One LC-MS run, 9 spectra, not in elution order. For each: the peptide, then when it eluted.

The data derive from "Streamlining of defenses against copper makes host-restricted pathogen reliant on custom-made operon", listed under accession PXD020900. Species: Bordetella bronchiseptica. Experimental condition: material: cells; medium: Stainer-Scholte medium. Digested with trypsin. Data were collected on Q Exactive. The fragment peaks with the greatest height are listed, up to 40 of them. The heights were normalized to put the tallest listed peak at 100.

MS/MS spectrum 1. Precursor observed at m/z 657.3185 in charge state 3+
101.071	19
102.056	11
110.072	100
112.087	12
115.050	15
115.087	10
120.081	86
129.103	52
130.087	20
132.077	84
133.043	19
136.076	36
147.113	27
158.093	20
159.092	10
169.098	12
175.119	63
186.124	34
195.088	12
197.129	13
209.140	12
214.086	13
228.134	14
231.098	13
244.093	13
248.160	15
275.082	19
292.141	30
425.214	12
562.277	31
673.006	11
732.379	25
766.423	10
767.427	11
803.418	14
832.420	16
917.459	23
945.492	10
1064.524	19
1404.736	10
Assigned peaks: 175.119 (y1), 425.214 (y3), 562.277 (y4), 732.379 (y6), 803.418 (y7), 917.459 (y8), 1064.524 (y9), 1404.736 (y12), 275.082 (b2), 158.093 (y1-NH3), 195.088 (int. GH), 228.134 (int. VQ), 292.141 (int. PGH), 101.071 (Imm-Q), 110.072 (Imm-H), 112.087 (Imm-R-NH3), 120.081 (Imm-F), 133.043 (Imm-C(cam)), 136.076 (Imm-Y)
Candidate: NC[Carbamidomethyl]PGHVQIFNAGLHSYR
P(correct): 99%
Elution time: 104.2 minutes

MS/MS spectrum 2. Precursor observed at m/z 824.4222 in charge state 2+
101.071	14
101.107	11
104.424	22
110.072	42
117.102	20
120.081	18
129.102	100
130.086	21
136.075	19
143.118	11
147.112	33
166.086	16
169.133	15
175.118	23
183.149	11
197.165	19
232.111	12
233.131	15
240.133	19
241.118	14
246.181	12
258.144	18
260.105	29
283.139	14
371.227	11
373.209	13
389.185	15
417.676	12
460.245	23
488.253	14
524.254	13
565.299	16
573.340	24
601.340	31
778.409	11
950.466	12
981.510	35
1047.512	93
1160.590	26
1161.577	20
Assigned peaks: 147.112 (y1), 246.181 (y2), 565.299 (y5), 778.409 (y7), 950.466 (y9), 1047.512 (y10), 524.254 (y10(2+)), 1160.590 (y11), 258.144 (b2), 389.185 (b3), 488.253 (b4), 601.340 (b5), 129.102 (y1-H2O), 130.086 (y1-NH3), 240.133 (b2-H2O), 241.118 (b2-NH3), 101.107 (a1), 573.340 (a5)
Candidate: KEMVLPGDNVSMTVK
P(correct): 99%
Elution time: 122.8 minutes

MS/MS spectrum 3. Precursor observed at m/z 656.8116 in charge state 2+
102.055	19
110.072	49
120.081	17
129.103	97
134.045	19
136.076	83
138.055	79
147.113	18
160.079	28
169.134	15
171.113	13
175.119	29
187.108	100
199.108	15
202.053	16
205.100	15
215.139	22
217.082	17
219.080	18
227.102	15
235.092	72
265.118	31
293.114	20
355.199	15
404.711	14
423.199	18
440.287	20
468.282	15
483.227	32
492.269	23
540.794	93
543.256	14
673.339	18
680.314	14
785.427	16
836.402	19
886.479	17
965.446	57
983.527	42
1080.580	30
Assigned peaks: 134.045 (y1), 235.092 (y2), 293.114 (b2), 543.256 (b4), 680.314 (b5), 836.402 (b7), 965.446 (b8), 483.227 (b8(2+)), 217.082 (y2-H2O), 265.118 (a2), 423.199 (int. HGVE), 102.055 (Imm-E), 110.072 (Imm-H), 136.076 (Imm-Y)
Candidate: YELHHGVEITD
P(correct): 99%
Elution time: 86.6 minutes

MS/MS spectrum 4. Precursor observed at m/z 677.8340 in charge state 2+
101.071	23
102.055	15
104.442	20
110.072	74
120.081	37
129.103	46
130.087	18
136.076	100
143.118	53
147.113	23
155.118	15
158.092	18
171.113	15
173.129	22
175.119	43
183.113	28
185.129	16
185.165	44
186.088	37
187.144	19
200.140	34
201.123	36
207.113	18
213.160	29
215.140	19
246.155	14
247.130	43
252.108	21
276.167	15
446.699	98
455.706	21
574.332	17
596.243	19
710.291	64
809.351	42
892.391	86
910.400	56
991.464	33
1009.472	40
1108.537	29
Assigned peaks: 247.130 (y2), 252.108 (b2), 596.243 (b6), 710.291 (b8), 809.351 (b9), 910.400 (b10), 455.706 (b10(2+)), 1009.472 (b11), 1108.537 (b12), 892.391 (b10-H2O), 446.699 (b10-H2O(2+)), 991.464 (b11-H2O), 173.129 (int. VT-CO), 183.113 (int. VT-H2O), 185.165 (int. VI-CO), 186.088 (int. AGG), 201.123 (int. VT), 213.160 (int. VI), 110.072 (Imm-H)
Candidate: NHGTDAGGVTVVID
P(correct): 99%
Elution time: 116.6 minutes

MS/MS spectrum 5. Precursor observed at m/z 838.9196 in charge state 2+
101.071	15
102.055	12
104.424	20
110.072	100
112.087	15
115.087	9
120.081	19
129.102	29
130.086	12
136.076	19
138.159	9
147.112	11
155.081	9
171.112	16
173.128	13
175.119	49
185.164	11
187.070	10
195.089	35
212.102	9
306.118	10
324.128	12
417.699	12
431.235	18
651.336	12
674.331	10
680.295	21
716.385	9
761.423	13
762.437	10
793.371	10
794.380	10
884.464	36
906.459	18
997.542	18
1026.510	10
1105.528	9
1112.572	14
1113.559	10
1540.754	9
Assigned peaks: 175.119 (y1), 431.235 (y4), 674.331 (y7), 884.464 (y9), 997.542 (y10), 1112.572 (y11), 195.089 (b2), 324.128 (b3), 680.295 (b6), 793.371 (b7), 306.118 (b3-H2O), 1113.559 (b11-H2O), 187.070 (int. GE), 101.071 (Imm-Q), 102.055 (Imm-E), 110.072 (Imm-H), 112.087 (Imm-R-NH3)
Candidate: HGEQLDLPLAGN[Deamidated]GQAR
P(correct): 95%
Elution time: 123.4 minutes

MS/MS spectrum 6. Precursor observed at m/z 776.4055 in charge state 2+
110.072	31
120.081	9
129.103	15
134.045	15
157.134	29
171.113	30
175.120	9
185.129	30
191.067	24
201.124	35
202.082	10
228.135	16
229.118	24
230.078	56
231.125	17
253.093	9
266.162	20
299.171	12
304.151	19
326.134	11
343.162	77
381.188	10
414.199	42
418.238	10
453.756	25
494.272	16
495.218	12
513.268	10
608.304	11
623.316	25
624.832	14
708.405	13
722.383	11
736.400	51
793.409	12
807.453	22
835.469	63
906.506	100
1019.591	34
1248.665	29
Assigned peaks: 134.045 (y1), 191.067 (y2), 304.151 (y3), 266.162 (b2), 381.188 (b3), 494.272 (b4), 623.316 (b5), 736.400 (b6), 835.469 (b7), 418.238 (b7(2+)), 906.506 (b8), 453.756 (b8(2+)), 1019.591 (b9), 1248.665 (b11), 624.832 (b11(2+)), 708.405 (a6), 157.134 (int. AI-CO), 171.113 (int. VA), 185.129 (int. AI), 201.124 (int. DI-CO), 202.082 (int. ND-CO), 228.135 (int. IN), 229.118 (int. DI), 230.078 (int. ND), 253.093 (int. HD), 299.171 (int. AIN), 343.162 (int. IND), 414.199 (int. AIND), 495.218 (int. HDIE), 110.072 (Imm-H)
Candidate: KHDIEIVAINDLGD
P(correct): 99%
Elution time: 159.6 minutes

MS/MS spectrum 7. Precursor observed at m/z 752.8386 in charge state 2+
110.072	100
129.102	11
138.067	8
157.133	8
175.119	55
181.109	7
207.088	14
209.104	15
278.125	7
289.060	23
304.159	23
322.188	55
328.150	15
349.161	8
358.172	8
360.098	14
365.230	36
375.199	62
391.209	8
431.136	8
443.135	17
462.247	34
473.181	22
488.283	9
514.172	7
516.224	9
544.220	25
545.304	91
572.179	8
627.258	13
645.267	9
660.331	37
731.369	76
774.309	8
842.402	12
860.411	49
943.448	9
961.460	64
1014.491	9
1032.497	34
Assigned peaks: 175.119 (y1), 304.159 (y2), 375.199 (y3), 488.283 (y4), 545.304 (y5), 660.331 (y6), 731.369 (y7), 860.411 (y8), 961.460 (y9), 1032.497 (y10), 322.188 (b3), 473.181 (b4), 544.220 (b5), 645.267 (b6), 774.309 (b7), 358.172 (y3-NH3), 842.402 (y8-H2O), 943.448 (y9-H2O), 1014.491 (y10-H2O), 627.258 (b6-H2O), 157.133 (a2), 516.224 (a5), 181.109 (int. AH-CO), 209.104 (int. AH), 289.060 (int. HC[Trioxidation]), 360.098 (int. AHC[Trioxidation]), 431.136 (int. AHC[Trioxidation]A), 110.072 (Imm-H)
Candidate: LAHC[Trioxidation]ATEADGIAER
P(correct): 90%
Elution time: 75.6 minutes

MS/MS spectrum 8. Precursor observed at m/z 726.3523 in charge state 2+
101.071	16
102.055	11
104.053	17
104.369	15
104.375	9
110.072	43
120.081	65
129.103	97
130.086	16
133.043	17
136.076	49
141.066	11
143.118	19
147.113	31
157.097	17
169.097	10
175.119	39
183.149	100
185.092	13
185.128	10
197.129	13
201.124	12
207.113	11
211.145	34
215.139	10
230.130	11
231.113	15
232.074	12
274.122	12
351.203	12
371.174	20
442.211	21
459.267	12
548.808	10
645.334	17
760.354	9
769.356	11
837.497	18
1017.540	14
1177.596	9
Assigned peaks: 147.113 (y1), 351.203 (y3), 769.356 (y7), 211.145 (b2), 371.174 (b3), 442.211 (b4), 129.103 (y1-H2O), 130.086 (y1-NH3), 1017.540 (y10-CH4SO), 183.149 (a2), 101.071 (Imm-Q), 102.055 (Imm-E), 104.053 (Imm-M), 120.081 (Imm-F), 133.043 (Imm-C(cam))
Candidate: PIC[Carbamidomethyl]ALQAAM[Oxidation]EGFK
P(correct): 99%
Elution time: 147.2 minutes

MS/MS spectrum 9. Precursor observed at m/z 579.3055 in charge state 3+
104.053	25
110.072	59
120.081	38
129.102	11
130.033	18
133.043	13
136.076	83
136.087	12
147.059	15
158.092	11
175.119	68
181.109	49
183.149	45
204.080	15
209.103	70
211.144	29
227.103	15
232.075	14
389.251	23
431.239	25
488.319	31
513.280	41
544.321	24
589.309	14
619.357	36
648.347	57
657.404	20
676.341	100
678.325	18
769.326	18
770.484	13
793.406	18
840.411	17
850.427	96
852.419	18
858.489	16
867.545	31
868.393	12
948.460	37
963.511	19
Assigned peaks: 175.119 (y1), 389.251 (y3), 488.319 (y4), 619.357 (y5), 793.406 (y6), 850.427 (y7), 963.511 (y8), 513.280 (b4), 676.341 (b5), 158.092 (y1-NH3), 648.347 (a5), 183.149 (int. PI-CO), 204.080 (int. GC[Propionamide]-CO), 211.144 (int. PI), 232.075 (int. GC[Propionamide]), 104.053 (Imm-M), 136.076 (Imm-Y)
Candidate: IRENYPIGC[Propionamide]MVTLR
P(correct): 90%
Elution time: 149.0 minutes